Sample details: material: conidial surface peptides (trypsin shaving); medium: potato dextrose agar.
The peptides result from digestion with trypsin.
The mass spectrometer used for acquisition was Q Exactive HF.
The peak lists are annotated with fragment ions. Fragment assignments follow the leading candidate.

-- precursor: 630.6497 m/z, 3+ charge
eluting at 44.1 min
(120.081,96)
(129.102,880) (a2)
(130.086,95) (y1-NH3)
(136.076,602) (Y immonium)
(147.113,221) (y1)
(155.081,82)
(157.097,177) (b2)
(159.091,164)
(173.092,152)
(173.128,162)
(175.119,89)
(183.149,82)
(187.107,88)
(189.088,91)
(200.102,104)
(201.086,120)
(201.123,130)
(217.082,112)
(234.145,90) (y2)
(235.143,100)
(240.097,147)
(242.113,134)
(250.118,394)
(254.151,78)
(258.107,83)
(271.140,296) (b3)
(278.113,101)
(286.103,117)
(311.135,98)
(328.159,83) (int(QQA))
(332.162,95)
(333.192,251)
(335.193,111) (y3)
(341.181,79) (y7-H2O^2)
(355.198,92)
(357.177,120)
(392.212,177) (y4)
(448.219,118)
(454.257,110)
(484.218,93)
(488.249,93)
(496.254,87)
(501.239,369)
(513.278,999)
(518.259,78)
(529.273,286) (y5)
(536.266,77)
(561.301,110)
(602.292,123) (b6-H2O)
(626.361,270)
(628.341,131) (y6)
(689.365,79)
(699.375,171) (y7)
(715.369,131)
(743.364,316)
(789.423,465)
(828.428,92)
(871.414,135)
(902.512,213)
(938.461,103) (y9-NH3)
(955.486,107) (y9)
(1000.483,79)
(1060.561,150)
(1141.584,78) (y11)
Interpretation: GVNYVSESVQQAVHGTSK
Confidence: 99%
Lower-ranked matches: none in contention
PTMs: none; Elemental formula: C80H128N24O29; Monoisotopic mass: 1888.9279 Da; Precursor mass error: -0.3 ppm; Explained intensity: 34%; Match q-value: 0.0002; Observed mass: 1888.927 Da